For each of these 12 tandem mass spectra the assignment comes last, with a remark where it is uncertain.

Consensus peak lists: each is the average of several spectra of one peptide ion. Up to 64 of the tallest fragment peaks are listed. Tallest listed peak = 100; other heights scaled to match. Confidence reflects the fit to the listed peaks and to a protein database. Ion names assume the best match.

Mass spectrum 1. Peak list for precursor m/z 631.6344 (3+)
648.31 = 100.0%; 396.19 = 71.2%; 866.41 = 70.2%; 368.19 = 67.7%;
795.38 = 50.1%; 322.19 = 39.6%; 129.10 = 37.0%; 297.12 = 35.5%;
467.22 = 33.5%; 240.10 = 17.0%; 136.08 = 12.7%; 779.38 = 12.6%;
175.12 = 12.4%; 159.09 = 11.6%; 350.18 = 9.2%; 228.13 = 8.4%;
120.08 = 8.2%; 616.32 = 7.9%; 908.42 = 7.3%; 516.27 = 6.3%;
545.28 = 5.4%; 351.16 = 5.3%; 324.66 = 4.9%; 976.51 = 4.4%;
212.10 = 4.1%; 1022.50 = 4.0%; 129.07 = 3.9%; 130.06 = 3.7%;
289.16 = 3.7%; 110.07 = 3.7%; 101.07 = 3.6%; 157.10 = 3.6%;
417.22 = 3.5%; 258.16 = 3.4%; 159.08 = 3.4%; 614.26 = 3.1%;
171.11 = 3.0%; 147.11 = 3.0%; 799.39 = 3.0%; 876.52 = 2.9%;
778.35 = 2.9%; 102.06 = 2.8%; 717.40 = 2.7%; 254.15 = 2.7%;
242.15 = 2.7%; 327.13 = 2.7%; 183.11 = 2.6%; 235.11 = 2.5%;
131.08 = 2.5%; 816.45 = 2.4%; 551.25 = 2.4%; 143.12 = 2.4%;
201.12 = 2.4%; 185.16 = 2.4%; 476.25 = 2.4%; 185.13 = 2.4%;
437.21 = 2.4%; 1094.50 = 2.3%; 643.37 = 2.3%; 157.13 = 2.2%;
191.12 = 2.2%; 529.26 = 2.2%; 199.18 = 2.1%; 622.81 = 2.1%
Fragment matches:
y1 175.12
y3 289.16
y4 417.22
y5 545.28
y6 616.32
y7 779.38
y8 908.42
y9 1094.50
b2 159.08
b5 529.26
b8 799.39
a2 131.08
immonium Q 101.07
immonium E 102.06
immonium Y 136.08
immonium W 159.09
Ranked matches:
- SAEQLAQAWEYAQQGGR | good, 90%
Explained intensity: 13%

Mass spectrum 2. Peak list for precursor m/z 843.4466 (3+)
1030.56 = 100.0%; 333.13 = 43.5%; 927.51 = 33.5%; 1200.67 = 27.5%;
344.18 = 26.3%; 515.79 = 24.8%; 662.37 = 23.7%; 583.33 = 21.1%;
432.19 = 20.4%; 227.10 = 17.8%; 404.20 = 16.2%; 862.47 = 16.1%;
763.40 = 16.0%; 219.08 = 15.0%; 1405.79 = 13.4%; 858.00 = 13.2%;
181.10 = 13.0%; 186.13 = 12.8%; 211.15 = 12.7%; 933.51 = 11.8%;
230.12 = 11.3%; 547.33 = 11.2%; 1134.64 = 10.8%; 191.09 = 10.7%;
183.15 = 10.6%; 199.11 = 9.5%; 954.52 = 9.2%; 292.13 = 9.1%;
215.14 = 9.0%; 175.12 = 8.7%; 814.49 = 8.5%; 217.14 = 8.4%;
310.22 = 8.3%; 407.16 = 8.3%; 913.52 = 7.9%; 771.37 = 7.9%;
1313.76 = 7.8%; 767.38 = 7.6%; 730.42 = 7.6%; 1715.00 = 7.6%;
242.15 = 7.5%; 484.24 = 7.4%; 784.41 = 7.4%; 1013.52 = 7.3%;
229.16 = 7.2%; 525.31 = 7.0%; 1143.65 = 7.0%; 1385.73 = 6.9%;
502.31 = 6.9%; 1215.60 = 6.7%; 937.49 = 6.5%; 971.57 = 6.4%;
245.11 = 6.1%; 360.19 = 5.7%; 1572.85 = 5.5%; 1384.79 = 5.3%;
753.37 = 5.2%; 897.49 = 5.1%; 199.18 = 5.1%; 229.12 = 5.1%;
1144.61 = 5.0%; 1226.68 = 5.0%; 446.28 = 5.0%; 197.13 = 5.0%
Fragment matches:
y3 446.28
y4 547.33
y6 763.40
y7 862.47
y8 933.51
y9 1030.56
y9^2+ 515.79
y10 1143.65
y11 1200.67
y12 1313.76
y13 1384.79
y15 1572.85
b2 219.08
b3 333.13
b4 432.19
b10 1013.52
b12 1215.60
a2 191.09
a4 404.20
int PT-H2O 181.10
int LP-CO 183.15
int VP 197.13
int PT 199.11
int LP 211.15
int ALG 242.15
int PAVTD 484.24
int PTVNL 525.31
Ranked matches:
- SMNVPTVNLGMALGLPAVTDTWIK | firm, 99%
Explained intensity: 53%

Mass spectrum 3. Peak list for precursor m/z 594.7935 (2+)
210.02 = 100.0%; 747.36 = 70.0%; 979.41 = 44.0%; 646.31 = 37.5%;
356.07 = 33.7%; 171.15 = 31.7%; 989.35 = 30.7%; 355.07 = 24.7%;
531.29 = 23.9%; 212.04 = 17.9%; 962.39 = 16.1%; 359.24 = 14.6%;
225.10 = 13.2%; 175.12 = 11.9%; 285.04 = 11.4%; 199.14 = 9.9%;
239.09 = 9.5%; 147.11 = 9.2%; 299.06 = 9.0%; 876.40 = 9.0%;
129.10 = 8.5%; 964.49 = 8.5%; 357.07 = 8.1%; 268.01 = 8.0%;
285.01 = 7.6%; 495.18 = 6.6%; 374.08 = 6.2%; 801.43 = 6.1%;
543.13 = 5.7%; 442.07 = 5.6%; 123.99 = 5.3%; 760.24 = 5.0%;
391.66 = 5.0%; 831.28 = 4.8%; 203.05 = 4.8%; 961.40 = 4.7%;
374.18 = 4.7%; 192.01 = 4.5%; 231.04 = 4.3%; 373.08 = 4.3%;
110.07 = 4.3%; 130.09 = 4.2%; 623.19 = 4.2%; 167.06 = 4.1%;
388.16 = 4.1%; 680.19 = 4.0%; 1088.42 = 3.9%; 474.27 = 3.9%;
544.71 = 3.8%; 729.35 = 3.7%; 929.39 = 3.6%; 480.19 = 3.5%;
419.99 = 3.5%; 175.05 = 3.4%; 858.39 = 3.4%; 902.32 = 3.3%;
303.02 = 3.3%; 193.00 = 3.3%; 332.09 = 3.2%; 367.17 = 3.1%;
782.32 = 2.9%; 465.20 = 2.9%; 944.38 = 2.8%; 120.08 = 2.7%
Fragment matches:
y1 147.11
y6 801.43
y7 964.49
b2 225.10
b3 388.16
b6 782.32
b6^2+ 391.66
b7 929.39
b7^2+ 465.20
y1-H2O 129.10
y1-NH3 130.09
immonium H 110.07
immonium F 120.08
Ranked matches:
- SHYHEQFLK | good, 90%
Explained intensity: 10%

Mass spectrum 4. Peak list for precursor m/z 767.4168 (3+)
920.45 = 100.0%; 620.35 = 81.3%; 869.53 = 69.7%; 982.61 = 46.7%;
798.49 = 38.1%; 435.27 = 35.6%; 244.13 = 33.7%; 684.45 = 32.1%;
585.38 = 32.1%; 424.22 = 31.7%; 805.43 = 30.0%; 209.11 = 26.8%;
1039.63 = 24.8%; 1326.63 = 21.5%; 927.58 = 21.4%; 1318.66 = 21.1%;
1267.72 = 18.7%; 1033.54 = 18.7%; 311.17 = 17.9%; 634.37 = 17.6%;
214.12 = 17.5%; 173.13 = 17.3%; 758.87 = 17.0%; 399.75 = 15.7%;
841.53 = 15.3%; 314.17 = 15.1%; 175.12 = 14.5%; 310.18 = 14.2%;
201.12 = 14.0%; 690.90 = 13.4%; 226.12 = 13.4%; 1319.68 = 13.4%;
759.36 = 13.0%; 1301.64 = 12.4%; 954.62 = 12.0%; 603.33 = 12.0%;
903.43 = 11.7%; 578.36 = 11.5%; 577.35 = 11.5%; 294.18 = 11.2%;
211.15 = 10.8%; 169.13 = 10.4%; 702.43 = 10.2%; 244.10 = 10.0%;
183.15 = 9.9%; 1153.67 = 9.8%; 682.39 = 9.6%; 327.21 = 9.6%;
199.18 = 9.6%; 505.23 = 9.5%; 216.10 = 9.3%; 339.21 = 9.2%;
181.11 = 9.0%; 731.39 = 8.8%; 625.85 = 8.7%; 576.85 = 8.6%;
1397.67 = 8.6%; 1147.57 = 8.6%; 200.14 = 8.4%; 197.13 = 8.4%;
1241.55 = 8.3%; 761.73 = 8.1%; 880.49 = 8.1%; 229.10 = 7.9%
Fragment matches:
y2 310.18
y3 424.22
y5 620.35
y7 805.43
y8 920.45
y9 1033.54
y10 1147.57
y12 1318.66
b5 585.38
b6 684.45
b7 798.49
b7^2+ 399.75
b8 869.53
b8^2+ 435.27
b9 982.61
b10 1039.63
b11 1153.67
b12 1267.72
b12^2+ 634.37
b13^2+ 690.90
y8-NH3 903.43
y12-NH3 1301.64
b12-NH3^2+ 625.85
b13-NH3^2+ 682.39
b17-H2O^2+ 880.49
a8 841.53
a9 954.62
int PV-CO 169.13
int PV 197.13
int VN 214.12
int QP 226.12
int NN 229.10
int PVN 311.17
int IVN 327.21
y12 M+1 1319.68
Ranked matches:
- RLTTIVNALGNNIN(deam)GQPVNYK | firm, 99%
Explained intensity: 69%

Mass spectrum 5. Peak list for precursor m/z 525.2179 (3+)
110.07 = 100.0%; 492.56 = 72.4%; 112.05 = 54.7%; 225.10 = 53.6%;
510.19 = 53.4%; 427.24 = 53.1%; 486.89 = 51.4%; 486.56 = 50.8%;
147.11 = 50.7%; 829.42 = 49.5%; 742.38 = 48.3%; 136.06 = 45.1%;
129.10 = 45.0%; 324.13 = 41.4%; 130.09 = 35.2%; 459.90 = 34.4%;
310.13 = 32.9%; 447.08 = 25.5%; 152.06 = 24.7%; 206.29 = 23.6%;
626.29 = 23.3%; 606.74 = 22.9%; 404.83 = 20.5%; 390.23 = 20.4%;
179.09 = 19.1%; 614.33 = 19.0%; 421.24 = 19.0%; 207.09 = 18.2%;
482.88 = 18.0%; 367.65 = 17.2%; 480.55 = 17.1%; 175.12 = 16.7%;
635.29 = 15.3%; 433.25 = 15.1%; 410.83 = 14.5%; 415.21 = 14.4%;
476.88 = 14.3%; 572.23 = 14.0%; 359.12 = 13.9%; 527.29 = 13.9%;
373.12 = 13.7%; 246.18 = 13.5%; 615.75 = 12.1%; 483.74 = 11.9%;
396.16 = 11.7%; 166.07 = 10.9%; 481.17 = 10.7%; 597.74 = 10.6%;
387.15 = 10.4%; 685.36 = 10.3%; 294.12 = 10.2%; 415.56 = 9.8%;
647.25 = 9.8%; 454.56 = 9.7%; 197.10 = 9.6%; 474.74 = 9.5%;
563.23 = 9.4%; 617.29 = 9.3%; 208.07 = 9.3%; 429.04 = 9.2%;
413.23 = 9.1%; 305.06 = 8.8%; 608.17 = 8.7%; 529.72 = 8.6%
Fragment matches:
y1 147.11
y2 246.18
y4 390.23
y5 527.29
y6 614.33
y7 685.36
y8 742.38
y9 829.42
y9^2+ 415.21
b2 225.10
b6^2+ 373.12
y1-H2O 129.10
y1-NH3 130.09
y11-H2O^2+ 572.23
b3-H2O 294.12
b5-H2O 510.19
a2 197.10
parent-H3PO4^3+ 492.56
int H(ph)S 305.06
immonium H 110.07
Ranked matches:
- SHSTDH(ph)SGASHGSVK | firm, 99%
Explained intensity: 43%

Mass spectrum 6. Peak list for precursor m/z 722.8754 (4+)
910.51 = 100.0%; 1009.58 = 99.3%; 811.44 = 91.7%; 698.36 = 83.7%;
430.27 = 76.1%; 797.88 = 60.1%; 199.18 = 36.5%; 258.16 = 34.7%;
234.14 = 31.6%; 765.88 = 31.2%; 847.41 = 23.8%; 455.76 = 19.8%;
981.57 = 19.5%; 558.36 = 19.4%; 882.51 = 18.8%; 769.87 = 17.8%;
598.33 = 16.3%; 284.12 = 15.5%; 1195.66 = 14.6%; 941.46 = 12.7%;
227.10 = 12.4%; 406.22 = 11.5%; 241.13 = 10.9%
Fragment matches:
y2 234.14
y4 430.27
y5 558.36
y14^2+ 797.88
y15^2+ 847.41
b6 698.36
b7 811.44
b7^2+ 406.22
b8 910.51
b8^2+ 455.76
b9 1009.58
b10 1195.66
b10^2+ 598.33
y14-CH4SO^2+ 765.88
a8 882.51
a9 981.57
int PE 227.10
int GPE 284.12
Ranked matches:
- RLQNADLVVWVGPEM(ox)EAFMQKPVSK | tentative, 45%
- RLQNADLVVWVGPEMEAFM(ox)QKPVSK | tentative, 40%
The site of the modification is ambiguous.

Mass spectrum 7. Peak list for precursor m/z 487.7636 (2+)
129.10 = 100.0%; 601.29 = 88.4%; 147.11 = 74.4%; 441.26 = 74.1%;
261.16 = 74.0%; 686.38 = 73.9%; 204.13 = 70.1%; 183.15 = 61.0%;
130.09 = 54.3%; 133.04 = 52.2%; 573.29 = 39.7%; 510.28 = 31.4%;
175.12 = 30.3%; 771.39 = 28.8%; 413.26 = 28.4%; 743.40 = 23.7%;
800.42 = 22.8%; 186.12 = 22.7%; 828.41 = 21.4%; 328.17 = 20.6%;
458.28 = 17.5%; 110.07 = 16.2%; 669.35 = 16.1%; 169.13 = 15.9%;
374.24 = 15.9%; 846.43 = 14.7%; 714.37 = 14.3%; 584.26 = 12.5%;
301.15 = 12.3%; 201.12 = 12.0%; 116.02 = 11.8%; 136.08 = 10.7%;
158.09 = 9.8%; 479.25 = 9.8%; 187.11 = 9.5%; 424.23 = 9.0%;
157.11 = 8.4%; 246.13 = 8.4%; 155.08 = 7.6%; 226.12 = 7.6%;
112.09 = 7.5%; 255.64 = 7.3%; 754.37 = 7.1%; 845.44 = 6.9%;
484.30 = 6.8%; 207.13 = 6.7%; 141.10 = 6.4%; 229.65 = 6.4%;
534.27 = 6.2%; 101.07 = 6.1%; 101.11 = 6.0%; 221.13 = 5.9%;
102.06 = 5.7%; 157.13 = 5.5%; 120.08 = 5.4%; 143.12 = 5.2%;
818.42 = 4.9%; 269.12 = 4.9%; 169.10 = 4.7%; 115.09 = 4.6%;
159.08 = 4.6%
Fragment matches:
y1 147.11
y2 204.13
y3 261.16
y4 374.24
y5 534.27
y9 818.42
b4 328.17
b5 441.26
b5^2+ 221.13
b6 601.29
b6^2+ 301.15
b7 714.37
b8 771.39
b9 828.41
y1-H2O 129.10
y1-NH3 130.09
y2-H2O 186.12
y2-NH3 187.11
b5-NH3 424.23
b6-NH3 584.26
b8-NH3 754.37
a5 413.26
a6 573.29
a7 686.38
a8 743.40
a9 800.42
parent-NH3^2+ 479.25
immonium K 101.11
immonium R-NH3 112.09
immonium C(cam) 133.04
Ranked matches:
- RGGGLC(cam)LGGK | firm, 99%
Explained intensity: 73%

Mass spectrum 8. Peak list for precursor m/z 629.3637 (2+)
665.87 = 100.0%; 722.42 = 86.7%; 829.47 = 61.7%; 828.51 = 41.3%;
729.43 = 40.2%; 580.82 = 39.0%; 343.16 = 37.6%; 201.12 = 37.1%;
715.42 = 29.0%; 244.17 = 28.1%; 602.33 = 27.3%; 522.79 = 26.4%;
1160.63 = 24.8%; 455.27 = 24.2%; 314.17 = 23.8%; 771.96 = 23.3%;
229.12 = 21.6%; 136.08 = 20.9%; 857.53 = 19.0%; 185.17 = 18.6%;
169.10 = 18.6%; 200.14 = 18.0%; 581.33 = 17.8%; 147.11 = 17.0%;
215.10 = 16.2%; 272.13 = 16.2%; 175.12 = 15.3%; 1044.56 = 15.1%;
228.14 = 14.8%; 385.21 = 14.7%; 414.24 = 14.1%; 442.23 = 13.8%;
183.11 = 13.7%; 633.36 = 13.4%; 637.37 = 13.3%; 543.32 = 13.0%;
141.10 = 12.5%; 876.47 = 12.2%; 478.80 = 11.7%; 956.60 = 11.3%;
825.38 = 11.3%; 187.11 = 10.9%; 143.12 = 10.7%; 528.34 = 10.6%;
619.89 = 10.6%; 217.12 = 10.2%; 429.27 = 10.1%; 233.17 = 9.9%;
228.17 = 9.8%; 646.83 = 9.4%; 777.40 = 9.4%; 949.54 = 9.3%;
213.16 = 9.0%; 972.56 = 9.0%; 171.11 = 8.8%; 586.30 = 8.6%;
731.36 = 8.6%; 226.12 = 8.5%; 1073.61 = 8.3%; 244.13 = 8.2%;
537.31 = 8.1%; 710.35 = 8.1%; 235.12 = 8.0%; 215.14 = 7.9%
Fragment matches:
y1 147.11
y2 244.17
y4 455.27
y5 602.33
y6 715.42
y7 828.51
y8 956.60
y8^2+ 478.80
y9^2+ 528.34
Ranked matches:
- SDVKLIFPNPK | firm, 99%
Explained intensity: 16%

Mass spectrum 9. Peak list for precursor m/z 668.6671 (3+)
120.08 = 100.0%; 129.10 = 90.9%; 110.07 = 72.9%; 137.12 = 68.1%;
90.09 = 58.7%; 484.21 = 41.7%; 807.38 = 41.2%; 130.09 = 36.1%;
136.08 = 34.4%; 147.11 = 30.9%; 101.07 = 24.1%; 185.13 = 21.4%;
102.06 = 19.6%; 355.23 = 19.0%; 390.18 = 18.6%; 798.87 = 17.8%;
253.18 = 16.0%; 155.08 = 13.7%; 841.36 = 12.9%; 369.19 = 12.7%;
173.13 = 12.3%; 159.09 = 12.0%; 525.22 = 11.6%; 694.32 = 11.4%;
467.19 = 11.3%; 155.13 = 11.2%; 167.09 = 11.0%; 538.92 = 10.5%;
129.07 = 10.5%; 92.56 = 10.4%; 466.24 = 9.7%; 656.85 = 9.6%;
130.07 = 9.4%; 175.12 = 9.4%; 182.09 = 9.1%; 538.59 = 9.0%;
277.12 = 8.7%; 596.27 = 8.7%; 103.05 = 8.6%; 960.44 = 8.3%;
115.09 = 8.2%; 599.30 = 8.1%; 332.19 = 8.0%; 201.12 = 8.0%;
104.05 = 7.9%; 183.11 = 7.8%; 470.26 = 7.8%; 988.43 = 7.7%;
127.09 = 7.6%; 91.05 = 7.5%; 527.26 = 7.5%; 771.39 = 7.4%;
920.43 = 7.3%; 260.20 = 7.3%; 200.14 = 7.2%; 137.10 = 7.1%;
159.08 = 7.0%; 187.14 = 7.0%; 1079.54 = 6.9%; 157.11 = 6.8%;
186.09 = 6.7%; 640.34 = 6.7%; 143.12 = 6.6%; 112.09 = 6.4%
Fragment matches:
y1 147.11
y2 260.20
b3 369.19
b4 484.21
b7 920.43
y1-H2O 129.10
y1-NH3 130.09
b4-NH3 467.19
b13-NH3^2+ 798.87
immonium M 104.05
immonium H 110.07
immonium R-NH3 112.09
immonium W 159.09
Ranked matches:
- RPDDWHLHLRDGDMLK | good, 90%
Explained intensity: 31%

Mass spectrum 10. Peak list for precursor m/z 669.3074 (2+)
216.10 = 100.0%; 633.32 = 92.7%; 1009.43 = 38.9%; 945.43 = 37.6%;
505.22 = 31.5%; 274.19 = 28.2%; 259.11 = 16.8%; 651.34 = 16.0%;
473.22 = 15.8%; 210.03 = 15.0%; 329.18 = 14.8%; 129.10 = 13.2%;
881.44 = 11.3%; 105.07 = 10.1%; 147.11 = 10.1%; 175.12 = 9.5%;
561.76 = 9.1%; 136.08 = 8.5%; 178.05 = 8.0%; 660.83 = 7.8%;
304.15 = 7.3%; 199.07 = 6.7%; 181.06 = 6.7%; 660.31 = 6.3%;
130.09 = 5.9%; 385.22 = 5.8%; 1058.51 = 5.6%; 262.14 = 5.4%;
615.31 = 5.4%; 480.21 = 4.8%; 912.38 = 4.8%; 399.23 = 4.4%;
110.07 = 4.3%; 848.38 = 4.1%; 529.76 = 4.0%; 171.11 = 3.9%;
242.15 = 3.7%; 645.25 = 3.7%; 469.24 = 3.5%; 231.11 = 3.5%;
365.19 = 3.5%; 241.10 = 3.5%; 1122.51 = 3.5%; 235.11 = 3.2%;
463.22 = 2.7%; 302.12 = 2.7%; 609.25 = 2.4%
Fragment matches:
y1 147.11
y3 365.19
y4 480.21
y5 609.25
y8 912.38
y9 1009.43
y9^2+ 505.22
y10 1122.51
y10^2+ 561.76
b2 216.10
b3 329.18
y1-H2O 129.10
y1-NH3 130.09
y8-CH4SO 848.38
y9-CH4SO 945.43
y9-CH4SO^2+ 473.22
y10-CH4SO 1058.51
y10-CH4SO^2+ 529.76
b2-NH3 199.07
int PGM(ox) 302.12
int PGM(ox)VED 645.25
Ranked matches:
- SQLPGM(ox)VEDAM(ox)K | firm, 99%
Explained intensity: 52%

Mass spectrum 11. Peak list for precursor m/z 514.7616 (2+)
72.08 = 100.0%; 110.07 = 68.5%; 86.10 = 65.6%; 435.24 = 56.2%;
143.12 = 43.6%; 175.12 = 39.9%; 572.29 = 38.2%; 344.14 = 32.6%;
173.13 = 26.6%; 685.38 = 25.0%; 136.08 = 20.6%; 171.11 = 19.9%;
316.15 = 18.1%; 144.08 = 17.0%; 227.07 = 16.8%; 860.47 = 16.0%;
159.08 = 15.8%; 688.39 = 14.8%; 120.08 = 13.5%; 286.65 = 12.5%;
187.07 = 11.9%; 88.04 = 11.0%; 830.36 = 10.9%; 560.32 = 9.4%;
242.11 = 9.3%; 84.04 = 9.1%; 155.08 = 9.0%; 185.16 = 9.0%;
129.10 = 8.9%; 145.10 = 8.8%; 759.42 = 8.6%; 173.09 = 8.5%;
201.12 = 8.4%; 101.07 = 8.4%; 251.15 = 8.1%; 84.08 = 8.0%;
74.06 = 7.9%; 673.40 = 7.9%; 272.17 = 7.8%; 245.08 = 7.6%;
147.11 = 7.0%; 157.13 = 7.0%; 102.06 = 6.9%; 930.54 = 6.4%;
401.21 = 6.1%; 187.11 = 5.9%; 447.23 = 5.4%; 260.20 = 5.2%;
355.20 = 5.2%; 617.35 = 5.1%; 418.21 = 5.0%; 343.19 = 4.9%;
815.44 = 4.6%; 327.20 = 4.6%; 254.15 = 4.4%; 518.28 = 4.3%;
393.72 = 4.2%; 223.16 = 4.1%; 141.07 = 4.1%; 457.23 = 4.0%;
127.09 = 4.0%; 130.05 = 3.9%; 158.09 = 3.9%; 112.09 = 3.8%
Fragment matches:
y1 175.12
y3 435.24
y4 572.29
y4^2+ 286.65
y5 685.38
y5^2+ 343.19
b1 130.05
b2 245.08
b3 344.14
b4 457.23
y1-NH3 158.09
y3-NH3 418.21
b2-H2O 227.07
a1 102.06
a3 316.15
int LH-CO 223.16
int LH 251.15
immonium V 72.08
immonium L/I 86.10
immonium D 88.04
immonium H 110.07
immonium R-NH3 112.09
immonium Y 136.08
Ranked matches:
- (ac)-SDVLHPYR | firm, 99%
Explained intensity: 58%

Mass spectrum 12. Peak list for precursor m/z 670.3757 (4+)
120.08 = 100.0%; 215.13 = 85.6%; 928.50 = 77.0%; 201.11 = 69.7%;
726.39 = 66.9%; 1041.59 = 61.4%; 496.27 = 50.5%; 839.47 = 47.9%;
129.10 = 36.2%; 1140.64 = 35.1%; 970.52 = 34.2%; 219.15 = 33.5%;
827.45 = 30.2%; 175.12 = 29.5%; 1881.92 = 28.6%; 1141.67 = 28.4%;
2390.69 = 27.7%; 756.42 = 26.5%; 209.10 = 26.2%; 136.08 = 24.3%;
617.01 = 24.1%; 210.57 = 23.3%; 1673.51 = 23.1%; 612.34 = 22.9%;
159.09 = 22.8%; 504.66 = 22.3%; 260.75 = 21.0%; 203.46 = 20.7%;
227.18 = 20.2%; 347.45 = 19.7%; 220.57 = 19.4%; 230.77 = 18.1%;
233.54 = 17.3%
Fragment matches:
y1 175.12
y4 496.27
y6 756.42
y7 827.45
y8 928.50
y9 1041.59
y10 1140.64
b6 612.34
b7 726.39
b8 839.47
b9 970.52
b2-NH3^2+ 120.08
y10 M+1 1141.67
Ranked matches:
- RVGEVANLMVEAGLVVLTAFISPHR | good, 90%
Explained intensity: 51%

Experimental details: The origin of the sample is Escherichia coli. Fragmentation: HCD.